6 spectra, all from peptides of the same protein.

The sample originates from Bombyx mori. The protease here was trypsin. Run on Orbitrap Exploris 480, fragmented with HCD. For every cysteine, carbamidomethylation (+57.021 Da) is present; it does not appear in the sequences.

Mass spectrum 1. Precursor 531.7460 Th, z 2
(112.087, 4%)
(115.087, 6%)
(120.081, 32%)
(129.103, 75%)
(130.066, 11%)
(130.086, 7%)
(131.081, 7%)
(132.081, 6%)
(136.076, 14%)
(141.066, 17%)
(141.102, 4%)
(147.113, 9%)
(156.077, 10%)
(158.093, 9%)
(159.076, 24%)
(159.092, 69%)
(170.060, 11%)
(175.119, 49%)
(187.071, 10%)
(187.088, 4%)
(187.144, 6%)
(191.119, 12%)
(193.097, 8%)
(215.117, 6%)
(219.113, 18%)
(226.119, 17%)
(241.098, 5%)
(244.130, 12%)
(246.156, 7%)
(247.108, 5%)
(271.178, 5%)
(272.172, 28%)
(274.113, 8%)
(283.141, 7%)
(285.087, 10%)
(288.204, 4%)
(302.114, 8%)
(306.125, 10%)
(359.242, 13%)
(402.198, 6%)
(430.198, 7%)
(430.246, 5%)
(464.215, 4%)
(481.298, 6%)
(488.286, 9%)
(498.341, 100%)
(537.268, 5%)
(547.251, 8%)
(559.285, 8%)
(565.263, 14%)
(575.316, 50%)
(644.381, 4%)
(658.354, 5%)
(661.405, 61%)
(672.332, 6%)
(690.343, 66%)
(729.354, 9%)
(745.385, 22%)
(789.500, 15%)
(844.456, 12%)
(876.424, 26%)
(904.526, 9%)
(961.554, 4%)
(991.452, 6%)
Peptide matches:
  ADWDSELAR | 99%
Peaks accounted for: 159.092 is imm. W, 690.343 is y6, 575.316 is y5, 175.119 is y1, 876.424 is y7, 159.076 is a2, 359.242 is y3, 187.071 is b2, 488.286 is y4, 158.093 is y1-NH3, 246.156 is y2, 430.198 is y7-NH3²⁺, 991.452 is y8, 672.332 is y6-H2O, 112.087 is imm. R-NH3

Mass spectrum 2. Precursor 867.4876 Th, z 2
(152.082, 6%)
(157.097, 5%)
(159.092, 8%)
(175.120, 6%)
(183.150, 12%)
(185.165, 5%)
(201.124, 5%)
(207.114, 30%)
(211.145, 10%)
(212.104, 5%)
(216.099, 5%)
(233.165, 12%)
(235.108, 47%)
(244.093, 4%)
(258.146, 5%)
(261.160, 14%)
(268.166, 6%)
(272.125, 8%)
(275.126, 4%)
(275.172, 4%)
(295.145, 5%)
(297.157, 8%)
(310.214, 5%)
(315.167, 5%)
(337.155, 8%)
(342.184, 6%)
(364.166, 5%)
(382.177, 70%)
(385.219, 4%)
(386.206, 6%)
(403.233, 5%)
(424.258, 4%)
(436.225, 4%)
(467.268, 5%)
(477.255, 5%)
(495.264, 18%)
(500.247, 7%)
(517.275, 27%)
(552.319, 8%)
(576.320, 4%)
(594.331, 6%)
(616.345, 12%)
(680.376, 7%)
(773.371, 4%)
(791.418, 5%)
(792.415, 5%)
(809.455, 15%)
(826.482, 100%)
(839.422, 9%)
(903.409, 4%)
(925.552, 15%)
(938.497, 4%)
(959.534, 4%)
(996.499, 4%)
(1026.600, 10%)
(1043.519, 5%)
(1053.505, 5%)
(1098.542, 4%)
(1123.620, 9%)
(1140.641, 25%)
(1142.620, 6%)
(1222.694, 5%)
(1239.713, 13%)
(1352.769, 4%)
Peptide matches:
  SFFLVNTVPLVNQQK | 99%
Peaks accounted for: 826.482 is y7, 382.177 is b3, 235.108 is b2, 207.114 is a2, 517.275 is y4, 1140.641 is y10, 495.264 is b4, 925.552 is y8, 809.455 is y7-NH3, 261.160 is int(FL), 1239.713 is y11, 233.165 is int(FL-CO), 183.150 is int(PL-CO), 616.345 is y5, 211.145 is int(PL), 1026.600 is y9, 1123.620 is y10-NH3, 297.157 is int(VNT-H2O), 552.319 is int(PLVNQ), 680.376 is int(PLVNQQ), 500.247 is y4-NH3, 594.331 is b5, 386.206 is y3-NH3, 467.268 is a4, 403.233 is y3, 258.146 is y2-NH3, 477.255 is b4-H2O, 216.099 is int(NT), 791.418 is b7-H2O, 364.166 is b3-H2O, 310.214 is int(VPL), 201.124 is int(TV), 1222.694 is y11-NH3, 315.167 is int(VNT), 295.145 is int(FF), 385.219 is y3-H2O, 275.172 is y2, 424.258 is int(PLVN), 576.320 is b5-H2O

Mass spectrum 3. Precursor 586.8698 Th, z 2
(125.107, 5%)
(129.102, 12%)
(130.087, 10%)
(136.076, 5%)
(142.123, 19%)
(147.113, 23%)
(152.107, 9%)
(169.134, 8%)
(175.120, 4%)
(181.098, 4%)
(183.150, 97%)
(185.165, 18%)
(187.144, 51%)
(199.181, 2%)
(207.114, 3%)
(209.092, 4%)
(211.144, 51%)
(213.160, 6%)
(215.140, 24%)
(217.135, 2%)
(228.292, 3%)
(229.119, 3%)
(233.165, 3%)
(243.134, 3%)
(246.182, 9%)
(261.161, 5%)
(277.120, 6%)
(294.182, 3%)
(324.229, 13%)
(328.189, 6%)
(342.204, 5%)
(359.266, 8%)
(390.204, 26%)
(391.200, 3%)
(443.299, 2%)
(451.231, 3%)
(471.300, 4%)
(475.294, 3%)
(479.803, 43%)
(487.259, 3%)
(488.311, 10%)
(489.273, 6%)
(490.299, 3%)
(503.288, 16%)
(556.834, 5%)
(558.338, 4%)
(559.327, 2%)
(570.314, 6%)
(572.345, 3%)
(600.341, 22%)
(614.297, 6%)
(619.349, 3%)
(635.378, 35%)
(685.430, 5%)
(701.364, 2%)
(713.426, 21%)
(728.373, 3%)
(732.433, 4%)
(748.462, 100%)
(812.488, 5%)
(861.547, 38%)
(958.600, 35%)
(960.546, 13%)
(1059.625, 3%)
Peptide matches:
  LTPIIFELVK | 99%
Peaks accounted for: 748.462 is y6, 183.150 is int(PI-CO), 187.144 is a2, 211.144 is int(PI), 479.803 is y8²⁺, 861.547 is y7, 958.600 is y8, 635.378 is y5, 390.204 is int(IFE), 215.140 is b2, 147.113 is y1, 600.341 is int(PIIFE), 713.426 is int(PIIFEL), 185.165 is int(LV-CO), 503.288 is int(IIFE), 324.229 is int(PII), 129.102 is y1-H2O, 488.311 is y4, 130.087 is y1-NH3, 246.182 is y2, 359.266 is y3, 489.273 is int(FELV), 213.160 is int(LV), 277.120 is int(FE), 261.161 is int(IF), 342.204 is int(ELV), 685.430 is b6, 471.300 is int(PIIF), 233.165 is int(IF-CO), 294.182 is b3-H2O, 243.134 is int(EL)

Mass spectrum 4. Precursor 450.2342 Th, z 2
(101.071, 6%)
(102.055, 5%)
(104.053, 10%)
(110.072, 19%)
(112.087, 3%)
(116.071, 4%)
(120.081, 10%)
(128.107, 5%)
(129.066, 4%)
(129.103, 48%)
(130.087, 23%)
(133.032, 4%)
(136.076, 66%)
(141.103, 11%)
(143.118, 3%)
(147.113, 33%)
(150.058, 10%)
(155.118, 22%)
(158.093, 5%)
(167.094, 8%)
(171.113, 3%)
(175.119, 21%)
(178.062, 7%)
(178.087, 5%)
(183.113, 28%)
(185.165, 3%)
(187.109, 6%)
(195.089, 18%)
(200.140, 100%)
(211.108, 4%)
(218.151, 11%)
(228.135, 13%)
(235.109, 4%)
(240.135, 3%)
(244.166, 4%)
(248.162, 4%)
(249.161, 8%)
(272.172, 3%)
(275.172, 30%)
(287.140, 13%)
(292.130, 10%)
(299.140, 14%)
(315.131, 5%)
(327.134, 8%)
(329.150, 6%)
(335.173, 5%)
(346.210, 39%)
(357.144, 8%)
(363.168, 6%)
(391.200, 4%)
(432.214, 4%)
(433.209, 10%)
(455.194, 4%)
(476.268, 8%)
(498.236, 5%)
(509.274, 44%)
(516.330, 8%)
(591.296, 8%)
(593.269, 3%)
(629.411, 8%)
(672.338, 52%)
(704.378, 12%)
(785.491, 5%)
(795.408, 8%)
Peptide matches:
  NLYYAGAK | 99%
Peaks accounted for: 200.140 is a2, 136.076 is imm. Y, 672.338 is y6, 129.103 is y1-H2O, 509.274 is y5, 346.210 is y4, 147.113 is y1, 275.172 is y3, 130.087 is y1-NH3, 299.140 is int(YY-CO), 228.135 is b2, 218.151 is y2, 292.130 is int(YAG), 327.134 is int(YY), 363.168 is int(YAGA), 101.071 is int(AG-CO), 391.200 is b3, 129.066 is int(AG), 211.108 is b2-NH3, 235.109 is int(YA), 455.194 is int(YYAG)

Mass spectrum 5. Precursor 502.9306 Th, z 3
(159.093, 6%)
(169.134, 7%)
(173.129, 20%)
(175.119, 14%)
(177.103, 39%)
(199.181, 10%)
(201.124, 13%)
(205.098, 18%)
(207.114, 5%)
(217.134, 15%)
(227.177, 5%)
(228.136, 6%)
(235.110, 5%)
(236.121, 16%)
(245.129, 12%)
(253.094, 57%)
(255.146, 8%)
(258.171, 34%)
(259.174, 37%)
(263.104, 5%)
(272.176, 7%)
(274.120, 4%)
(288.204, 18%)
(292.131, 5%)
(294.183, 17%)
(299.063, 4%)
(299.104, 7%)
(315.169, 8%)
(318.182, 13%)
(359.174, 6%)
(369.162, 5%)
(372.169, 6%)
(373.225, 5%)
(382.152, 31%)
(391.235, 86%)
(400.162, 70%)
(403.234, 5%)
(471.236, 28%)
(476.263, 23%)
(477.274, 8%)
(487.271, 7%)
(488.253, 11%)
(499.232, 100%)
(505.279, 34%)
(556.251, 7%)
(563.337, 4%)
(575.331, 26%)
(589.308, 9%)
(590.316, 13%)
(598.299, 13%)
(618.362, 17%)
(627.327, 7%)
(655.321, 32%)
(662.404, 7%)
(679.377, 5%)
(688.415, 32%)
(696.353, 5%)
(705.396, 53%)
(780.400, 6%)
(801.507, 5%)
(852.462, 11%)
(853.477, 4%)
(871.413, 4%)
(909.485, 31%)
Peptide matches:
  HDFVVGFSINPFK | 99%
Peaks accounted for: 499.232 is b4, 391.235 is y3, 400.162 is b3, 253.094 is b2, 705.396 is y6, 505.279 is y4, 655.321 is b6, 382.152 is b3-H2O, 909.485 is y8, 471.236 is a4, 173.129 is int(SI-CO), 294.183 is y2, 618.362 is y5, 217.134 is int(PF-CO), 598.299 is b5, 201.124 is int(SI), 245.129 is int(PF), 852.462 is y7, 488.253 is y4-NH3, 315.169 is int(SIN), 487.271 is y4-H2O, 627.327 is a6, 359.174 is int(NPF), 372.169 is a3, 228.136 is int(IN), 235.110 is int(FS), 263.104 is int(DF), 207.114 is int(FS-CO), 292.131 is int(GFS), 403.234 is int(FVVG), 373.225 is y3-H2O, 871.413 is b8-H2O, 274.120 is int(GFS-H2O)
Probably mixed in: GFILVGFPR (2+, m/z 503.30): 175.119 is y1, 205.098 is b2, 318.182 is b3, 476.263 is y4, 575.331 is y5, 688.415 is y6

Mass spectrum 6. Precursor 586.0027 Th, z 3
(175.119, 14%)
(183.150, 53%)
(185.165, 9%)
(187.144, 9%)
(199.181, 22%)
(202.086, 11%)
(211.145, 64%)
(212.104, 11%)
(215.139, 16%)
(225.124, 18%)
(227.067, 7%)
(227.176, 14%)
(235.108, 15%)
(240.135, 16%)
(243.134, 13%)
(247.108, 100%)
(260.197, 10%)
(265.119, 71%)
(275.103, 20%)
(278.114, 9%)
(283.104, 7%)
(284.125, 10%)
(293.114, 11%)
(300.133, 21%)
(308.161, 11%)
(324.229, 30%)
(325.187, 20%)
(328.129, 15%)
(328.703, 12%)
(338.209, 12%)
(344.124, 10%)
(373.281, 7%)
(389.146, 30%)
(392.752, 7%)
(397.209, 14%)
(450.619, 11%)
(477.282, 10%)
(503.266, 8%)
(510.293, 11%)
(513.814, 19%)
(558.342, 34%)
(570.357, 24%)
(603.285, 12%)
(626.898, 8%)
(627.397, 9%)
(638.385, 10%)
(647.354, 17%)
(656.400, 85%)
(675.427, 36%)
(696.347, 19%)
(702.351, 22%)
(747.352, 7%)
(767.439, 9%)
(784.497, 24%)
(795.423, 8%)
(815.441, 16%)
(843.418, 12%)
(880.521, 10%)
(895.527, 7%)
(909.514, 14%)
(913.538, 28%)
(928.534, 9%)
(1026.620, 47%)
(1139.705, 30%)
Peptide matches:
  EYNPLILEKPGELLK | 99%
Peaks accounted for: 656.400 is y6, 265.119 is a2, 1026.620 is y9, 675.427 is y12²⁺, 389.146 is b3-H2O, 324.229 is int(PLI), 1139.705 is y10, 913.538 is y8, 784.497 is y7, 570.357 is y10²⁺, 325.187 is int(NPL), 275.103 is b2-H2O, 513.814 is y9²⁺, 397.209 is int(PGEL), 328.703 is y6²⁺, 510.293 is int(PGELL), 293.114 is b2, 450.619 is y12³⁺, 284.125 is int(PGE), 260.197 is y2, 638.385 is y6-H2O, 187.144 is y3²⁺, 627.397 is y11²⁺ 13C, 626.898 is y11²⁺, 895.527 is y8-H2O, 392.752 is y7²⁺, 373.281 is y3

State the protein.
DICER-2 (Dicer-2, D7UT11).